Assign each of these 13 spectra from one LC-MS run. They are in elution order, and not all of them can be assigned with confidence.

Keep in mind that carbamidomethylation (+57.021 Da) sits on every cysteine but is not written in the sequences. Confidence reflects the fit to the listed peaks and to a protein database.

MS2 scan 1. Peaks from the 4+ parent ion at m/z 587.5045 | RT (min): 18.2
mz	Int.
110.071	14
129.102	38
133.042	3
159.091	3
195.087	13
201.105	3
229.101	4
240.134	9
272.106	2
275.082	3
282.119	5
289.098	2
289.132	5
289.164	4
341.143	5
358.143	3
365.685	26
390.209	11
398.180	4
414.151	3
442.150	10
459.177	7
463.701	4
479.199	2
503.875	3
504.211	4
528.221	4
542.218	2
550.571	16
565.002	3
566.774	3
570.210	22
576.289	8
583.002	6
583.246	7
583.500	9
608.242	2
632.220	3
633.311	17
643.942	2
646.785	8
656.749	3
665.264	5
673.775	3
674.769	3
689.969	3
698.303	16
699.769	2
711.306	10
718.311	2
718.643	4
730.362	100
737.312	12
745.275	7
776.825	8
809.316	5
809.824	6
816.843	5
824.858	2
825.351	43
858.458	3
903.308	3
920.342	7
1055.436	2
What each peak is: 289.164 is y3, 390.209 is y4, 576.289 is y5, 633.311 is y6, 730.362 is y7, 365.685 is y7 2+, 858.458 is y8, 566.774 is y10 2+, 646.785 is y11 2+, 711.306 is y12 2+, 776.825 is y13 2+, 825.351 is y14 2+, 550.571 is y14 3+, 718.311 is y18 3+, 737.312 is y19 3+, 195.087 is b2, 282.119 is b3, 442.150 is b4, 570.210 is b5, 698.303 is b6, 398.180 is b7 2+, 463.701 is b8 2+, 1055.436 is b9, 528.221 is b9 2+, 608.242 is b10 2+, 665.264 is b11 2+, 745.275 is b12 2+, 809.316 is b13 2+, 816.843 is y14-NH3 2+, 341.143 is b6-NH3 2+, 656.749 is b11-NH3 2+, 583.002 is p-H2O 4+, 583.246 is p-NH3 4+, 201.105 is internal PM-CO, 229.101 is internal PM, 275.082 is internal CN, 289.098 is internal CQ, 289.132 is internal CK, 358.143 is internal PME, 632.220 is internal PMECN, 110.071 is imm. H, 133.042 is imm. C(cam), 159.091 is imm. W, 583.500 is p-NH3 4+ isotope, 718.643 is y18 3+ isotope, 809.824 is b13 2+ isotope
Call: HGSCQKPMECNCKPGWTGGR
How sure: 99%
Calculated monoisotopic mass: 2345.9874 Da | Observed mass: 2345.989 Da

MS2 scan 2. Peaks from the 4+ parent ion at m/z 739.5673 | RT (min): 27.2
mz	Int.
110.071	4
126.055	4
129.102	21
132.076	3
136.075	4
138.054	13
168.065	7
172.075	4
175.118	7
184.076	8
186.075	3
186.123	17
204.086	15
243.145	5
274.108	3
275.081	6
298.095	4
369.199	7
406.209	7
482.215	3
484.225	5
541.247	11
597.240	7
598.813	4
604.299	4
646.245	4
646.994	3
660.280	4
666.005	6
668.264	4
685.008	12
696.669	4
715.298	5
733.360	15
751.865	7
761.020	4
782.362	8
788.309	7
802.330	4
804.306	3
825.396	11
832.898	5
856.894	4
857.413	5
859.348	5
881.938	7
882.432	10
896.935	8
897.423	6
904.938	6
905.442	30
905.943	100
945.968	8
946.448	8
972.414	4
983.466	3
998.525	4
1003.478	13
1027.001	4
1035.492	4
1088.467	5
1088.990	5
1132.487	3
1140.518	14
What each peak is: none made
Call: no confident match
Observed mass: 2954.240 Da

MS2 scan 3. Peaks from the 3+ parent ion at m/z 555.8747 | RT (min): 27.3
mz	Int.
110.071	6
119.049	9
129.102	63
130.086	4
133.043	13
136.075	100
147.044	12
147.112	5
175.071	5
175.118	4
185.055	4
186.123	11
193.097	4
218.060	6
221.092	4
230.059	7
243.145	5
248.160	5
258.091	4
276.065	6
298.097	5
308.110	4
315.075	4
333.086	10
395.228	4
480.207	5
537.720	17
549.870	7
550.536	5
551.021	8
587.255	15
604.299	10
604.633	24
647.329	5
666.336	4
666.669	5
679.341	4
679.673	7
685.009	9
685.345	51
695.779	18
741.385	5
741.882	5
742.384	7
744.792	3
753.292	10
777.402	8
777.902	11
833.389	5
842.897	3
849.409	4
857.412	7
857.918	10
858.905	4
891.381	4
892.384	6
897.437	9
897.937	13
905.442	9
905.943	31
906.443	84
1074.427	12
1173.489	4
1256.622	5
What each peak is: none made
Call: no confident match
Observed mass: 1664.602 Da

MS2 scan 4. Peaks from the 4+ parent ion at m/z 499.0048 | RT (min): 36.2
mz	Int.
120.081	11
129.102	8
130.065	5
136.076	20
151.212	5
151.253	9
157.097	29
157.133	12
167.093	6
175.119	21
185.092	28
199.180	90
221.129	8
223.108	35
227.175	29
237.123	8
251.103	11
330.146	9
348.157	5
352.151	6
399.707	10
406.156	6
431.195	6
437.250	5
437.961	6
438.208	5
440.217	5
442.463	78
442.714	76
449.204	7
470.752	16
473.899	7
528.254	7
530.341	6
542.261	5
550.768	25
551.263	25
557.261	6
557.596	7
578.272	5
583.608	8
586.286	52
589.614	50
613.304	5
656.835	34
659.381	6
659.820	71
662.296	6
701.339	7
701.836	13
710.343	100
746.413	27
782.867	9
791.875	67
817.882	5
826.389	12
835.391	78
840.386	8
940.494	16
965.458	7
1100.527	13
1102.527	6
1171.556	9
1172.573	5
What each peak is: none made
Call: no confident match
Observed mass: 1991.990 Da

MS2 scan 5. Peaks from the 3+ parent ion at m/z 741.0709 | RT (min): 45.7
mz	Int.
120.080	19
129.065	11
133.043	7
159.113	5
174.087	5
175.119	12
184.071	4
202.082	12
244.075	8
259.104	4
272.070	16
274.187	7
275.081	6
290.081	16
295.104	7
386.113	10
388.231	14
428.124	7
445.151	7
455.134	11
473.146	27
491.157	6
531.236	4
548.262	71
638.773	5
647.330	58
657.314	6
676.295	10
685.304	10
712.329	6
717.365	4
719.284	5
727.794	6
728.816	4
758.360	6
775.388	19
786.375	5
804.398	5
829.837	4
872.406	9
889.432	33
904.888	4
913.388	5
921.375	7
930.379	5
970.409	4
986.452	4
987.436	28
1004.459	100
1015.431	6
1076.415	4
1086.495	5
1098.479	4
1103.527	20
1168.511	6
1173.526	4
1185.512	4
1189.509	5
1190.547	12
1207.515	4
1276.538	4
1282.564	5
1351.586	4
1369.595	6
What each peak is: none made
Call: no confident match
Observed mass: 2220.191 Da
Part of the spectrum fits: ECNSPSPAHGGLSCFGNSVDNQVCNVR, charge 4, m/z 741.32; its peaks: 175.119 is y1, 274.187 is y2, 290.081 is b2, 388.231 is y3, 491.157 is b4, 548.262 is y4, 647.330 is y5, 775.388 is y6, 889.432 is y7, 1004.459 is y8, 1103.527 is y9, 1207.515 is b12

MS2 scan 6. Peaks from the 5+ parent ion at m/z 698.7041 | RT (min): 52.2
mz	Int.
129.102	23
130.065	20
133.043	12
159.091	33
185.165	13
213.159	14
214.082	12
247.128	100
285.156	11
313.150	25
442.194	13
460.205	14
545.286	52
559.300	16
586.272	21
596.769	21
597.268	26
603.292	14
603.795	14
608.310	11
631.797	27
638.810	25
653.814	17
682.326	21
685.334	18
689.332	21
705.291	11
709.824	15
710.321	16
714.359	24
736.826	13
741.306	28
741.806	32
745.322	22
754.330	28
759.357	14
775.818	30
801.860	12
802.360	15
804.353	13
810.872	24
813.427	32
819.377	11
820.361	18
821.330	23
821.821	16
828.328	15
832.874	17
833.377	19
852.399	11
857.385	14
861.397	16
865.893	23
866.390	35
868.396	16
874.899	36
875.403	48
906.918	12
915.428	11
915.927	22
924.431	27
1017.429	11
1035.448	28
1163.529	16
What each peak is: none made
Call: unassigned
Observed mass: 3488.484 Da

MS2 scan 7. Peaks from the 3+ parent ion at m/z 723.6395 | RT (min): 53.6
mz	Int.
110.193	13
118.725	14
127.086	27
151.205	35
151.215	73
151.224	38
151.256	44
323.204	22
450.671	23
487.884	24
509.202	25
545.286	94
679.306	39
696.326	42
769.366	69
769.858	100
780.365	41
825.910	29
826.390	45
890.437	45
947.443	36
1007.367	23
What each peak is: 1007.367 is y8, 696.326 is b6
Call: M(ox)KHGEPHISEDEEDEENK
How sure: 45%
Observed mass: 2167.897 Da

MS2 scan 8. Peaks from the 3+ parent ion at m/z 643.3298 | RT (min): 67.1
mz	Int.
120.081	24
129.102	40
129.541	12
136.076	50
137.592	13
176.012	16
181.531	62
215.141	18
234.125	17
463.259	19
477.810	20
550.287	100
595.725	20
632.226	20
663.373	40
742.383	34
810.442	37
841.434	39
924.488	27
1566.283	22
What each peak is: 463.259 is y5, 550.287 is y6, 663.373 is y7, 810.442 is y8, 924.488 is y9, 742.383 is b7, 129.102 is y1-H2O, 120.081 is imm. F, 136.076 is imm. Y
Call: AKDLNAEVYNFLSTSGAK
How sure: 90%
Calculated monoisotopic mass: 1926.9687 Da | Observed mass: 1926.968 Da

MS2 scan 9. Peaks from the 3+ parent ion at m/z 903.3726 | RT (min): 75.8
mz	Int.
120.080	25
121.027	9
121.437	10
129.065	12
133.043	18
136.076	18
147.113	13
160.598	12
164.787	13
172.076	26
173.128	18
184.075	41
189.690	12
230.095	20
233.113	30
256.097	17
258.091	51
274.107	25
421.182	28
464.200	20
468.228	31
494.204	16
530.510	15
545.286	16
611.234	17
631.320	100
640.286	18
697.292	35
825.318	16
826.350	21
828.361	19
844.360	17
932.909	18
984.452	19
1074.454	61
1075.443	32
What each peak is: none made
Call: unassigned
Observed mass: 2707.096 Da

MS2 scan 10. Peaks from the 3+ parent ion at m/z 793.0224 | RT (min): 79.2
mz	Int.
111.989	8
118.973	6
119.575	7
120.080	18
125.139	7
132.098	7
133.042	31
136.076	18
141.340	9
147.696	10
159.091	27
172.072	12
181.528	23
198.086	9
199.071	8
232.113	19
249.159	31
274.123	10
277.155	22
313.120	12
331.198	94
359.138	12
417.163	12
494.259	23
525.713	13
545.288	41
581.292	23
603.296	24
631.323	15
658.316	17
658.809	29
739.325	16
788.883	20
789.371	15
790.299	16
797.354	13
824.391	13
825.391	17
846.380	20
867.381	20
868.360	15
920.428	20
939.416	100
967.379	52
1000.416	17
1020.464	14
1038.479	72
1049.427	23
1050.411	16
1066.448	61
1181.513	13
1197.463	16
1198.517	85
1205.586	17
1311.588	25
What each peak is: 868.360 is y16 2+, 277.155 is b2, 1066.448 is b19 2+, 249.159 is a2, 120.080 is imm. F, 133.042 is imm. C(cam), 136.076 is imm. Y
Call: IYHDIAMDMETFAAAHGPCAR
How sure: 25%
Observed mass: 2376.045 Da

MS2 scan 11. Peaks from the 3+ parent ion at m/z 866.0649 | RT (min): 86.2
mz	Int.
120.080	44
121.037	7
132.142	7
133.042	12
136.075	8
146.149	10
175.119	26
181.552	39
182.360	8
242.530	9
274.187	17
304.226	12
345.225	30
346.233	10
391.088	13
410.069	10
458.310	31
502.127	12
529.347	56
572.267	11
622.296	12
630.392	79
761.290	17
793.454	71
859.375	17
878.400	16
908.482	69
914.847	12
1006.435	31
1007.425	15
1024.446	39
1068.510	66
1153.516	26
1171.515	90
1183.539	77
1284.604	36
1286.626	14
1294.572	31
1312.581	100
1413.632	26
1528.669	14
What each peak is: 175.119 is y1, 274.187 is y2, 345.225 is y3, 458.310 is y4, 529.347 is y5, 630.392 is y6, 793.454 is y7, 908.482 is y8, 1068.510 is y9, 1183.539 is y10, 1312.581 is y11, 622.296 is b6, 1024.446 is b9, 1171.515 is b10, 1284.604 is b11, 1413.632 is b12, 1528.669 is b13, 1294.572 is y11-H2O, 1006.435 is b9-H2O, 1007.425 is b9-NH3, 1153.516 is b10-H2O, 391.088 is internal DCD, 120.080 is imm. F, 133.042 is imm. C(cam), 136.075 is imm. Y
Call: ENGLAHLCEFIEDCDYTALAVR
How sure: 99%
Calculated monoisotopic mass: 2595.1734 Da | Observed mass: 2595.173 Da

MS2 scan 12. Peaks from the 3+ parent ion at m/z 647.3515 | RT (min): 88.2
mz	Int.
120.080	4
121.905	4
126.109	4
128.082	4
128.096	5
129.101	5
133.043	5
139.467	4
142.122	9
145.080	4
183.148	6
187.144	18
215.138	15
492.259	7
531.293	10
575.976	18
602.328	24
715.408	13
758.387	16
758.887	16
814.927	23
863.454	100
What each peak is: 531.293 is y4, 602.328 is y5, 715.408 is y6, 758.387 is y14 2+, 814.927 is y15 2+, 863.454 is y16 2+, 575.976 is y16 3+, 215.138 is b2, 187.144 is a2, 133.043 is imm. C(cam), 758.887 is y14 2+ isotope
Call: ITPLSRPGATACLAENLR
How sure: 90%
Calculated monoisotopic mass: 1939.0309 Da | Observed mass: 1939.033 Da

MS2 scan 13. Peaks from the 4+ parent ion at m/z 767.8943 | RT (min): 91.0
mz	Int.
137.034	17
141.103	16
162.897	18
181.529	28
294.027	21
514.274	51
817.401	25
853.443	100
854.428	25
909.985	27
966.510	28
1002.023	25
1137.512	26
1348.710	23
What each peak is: 514.274 is y5, 853.443 is y16 2+, 909.985 is y17 2+
Call: FCSLSPSSTVALIFEVVNQHGAPIPQGGR
How sure: 60%
Observed mass: 3067.548 Da

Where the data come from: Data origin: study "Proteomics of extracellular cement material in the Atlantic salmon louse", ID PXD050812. The sample is from Lepeophtheirus salmonis. The study characterises major vault protein paralogues in the salmon louse and their expression across tissues. A single gel band at about 100 kDa from cement of adult female lice was analysed by proteomics to identify the protein. Sample conditions: material: cement (egg string material); time: adult female; extract: SDS-PAGE gel band at 100 kDa. Digestion of the proteins employed trypsin. Fragmentation by HCD; spectra measured on Orbitrap Eclipse.